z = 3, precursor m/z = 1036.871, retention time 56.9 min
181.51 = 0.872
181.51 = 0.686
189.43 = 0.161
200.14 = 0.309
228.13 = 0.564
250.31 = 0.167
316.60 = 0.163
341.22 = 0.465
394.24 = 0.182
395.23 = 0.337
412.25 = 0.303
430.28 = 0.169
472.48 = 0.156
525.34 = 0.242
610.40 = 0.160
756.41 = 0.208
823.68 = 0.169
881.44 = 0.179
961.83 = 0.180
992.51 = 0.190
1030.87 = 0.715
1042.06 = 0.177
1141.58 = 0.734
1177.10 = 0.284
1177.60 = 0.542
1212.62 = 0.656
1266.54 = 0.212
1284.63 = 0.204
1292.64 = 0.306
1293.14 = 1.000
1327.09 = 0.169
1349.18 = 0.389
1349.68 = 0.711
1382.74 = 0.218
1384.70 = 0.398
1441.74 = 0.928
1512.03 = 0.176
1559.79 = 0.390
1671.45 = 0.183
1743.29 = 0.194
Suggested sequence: QVLALC[Carbamidomethyl]AAPFLLDHPKVEDMFPADAIAR
How sure: 90%
Calculated mass: 3107.5936 Da
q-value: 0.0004
Explained peaks:
* 200.14 = a2+
* 228.13 = b2+
* 341.22 = b3+
* 394.24 = b4-H2O+
* 395.23 = b4-NH3+
* 412.25 = b4+
* 430.28 = y4+
* 525.34 = b5+
* 756.41 = b7+
* 1030.87 = precursor-H2O+++
* 1141.58 = y20++
* 1177.10 = y21++
* 1177.60 = y21++ isotope
* 1212.62 = y22++
* 1292.64 = y23++
* 1349.18 = y24++
* 1349.68 = y24++ isotope
* 1384.70 = y25++
* 1559.79 = y14+

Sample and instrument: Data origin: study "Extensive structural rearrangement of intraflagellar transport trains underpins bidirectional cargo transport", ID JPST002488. The specimen is from Chlamydomonas reinhardtii. For digestion, trypsin was used. Instrument used: Orbitrap Eclipse.